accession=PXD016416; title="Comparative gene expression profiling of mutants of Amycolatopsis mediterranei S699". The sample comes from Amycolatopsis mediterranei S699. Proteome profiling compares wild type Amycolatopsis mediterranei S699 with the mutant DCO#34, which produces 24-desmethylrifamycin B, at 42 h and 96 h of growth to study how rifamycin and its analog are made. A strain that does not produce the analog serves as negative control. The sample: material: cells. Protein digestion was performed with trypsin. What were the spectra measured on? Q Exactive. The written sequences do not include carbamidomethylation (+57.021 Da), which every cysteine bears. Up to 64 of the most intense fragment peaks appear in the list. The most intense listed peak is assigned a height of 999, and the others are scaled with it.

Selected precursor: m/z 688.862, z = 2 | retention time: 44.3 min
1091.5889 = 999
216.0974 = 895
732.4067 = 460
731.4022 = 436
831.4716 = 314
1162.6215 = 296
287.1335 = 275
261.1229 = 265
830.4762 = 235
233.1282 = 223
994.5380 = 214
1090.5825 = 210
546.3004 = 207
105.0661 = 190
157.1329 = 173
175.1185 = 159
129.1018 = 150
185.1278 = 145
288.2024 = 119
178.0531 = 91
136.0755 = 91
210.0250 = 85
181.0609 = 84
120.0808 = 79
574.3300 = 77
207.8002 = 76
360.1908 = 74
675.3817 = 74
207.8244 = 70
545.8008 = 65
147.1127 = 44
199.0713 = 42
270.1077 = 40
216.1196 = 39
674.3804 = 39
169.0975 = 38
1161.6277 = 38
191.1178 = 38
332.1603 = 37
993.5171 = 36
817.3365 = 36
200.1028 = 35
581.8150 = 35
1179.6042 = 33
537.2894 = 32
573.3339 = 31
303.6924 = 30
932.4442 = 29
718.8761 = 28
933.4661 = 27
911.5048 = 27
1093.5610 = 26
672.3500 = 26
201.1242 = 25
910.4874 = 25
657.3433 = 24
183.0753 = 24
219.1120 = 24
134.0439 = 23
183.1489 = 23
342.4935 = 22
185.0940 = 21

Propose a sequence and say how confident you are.
SQAPYVGTGVELR (99%)

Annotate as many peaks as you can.
136.0755: imm(Y); 175.1185: y1; 199.0713: b2-NH3; 216.0974: b2; 270.1077: b3-NH3; 287.1335: b3; 288.2024: y2; 332.1603: internal APY; 360.1908: internal PYV; 537.2894: y10-NH3^2+; 545.8008: y10^2+; 573.3339: y5; 674.3804: y6; 731.4022: y7; 830.4762: y8; 1090.5825: y10; 1161.6277: y11

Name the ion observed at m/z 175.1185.
You are looking at y1 at m/z 175.1185, which corresponds to the last residue (R), charge 1+.

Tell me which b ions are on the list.
b2 and b3.